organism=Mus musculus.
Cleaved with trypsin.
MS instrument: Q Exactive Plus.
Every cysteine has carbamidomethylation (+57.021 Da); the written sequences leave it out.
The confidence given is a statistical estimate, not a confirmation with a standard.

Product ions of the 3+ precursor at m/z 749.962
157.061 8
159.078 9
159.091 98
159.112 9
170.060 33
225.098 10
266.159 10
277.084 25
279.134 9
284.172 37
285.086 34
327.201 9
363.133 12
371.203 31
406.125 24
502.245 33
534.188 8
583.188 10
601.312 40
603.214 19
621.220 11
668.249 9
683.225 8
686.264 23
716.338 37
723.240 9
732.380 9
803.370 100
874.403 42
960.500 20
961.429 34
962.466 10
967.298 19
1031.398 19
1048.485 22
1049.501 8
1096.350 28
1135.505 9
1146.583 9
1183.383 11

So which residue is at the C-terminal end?
K, lysine.

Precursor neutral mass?
2246.864 Da, which is the difference m/z − 1.00728 multiplied by 3.

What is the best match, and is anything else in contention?
WDDDAHEDESSSASDVMSHK (prob. 99%)

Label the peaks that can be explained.
- 159.091: imm(W)
- 225.098: int(SH)
- 266.159: y2-H2O
- 284.172: y2
- 371.203: y3
- 502.245: y4
- 601.312: y5
- 716.338: y6
- 803.370: y7
- 874.403: y8
- 961.429: y9
- 1031.398: y19 2+
- 1048.485: y10
- 1135.505: y11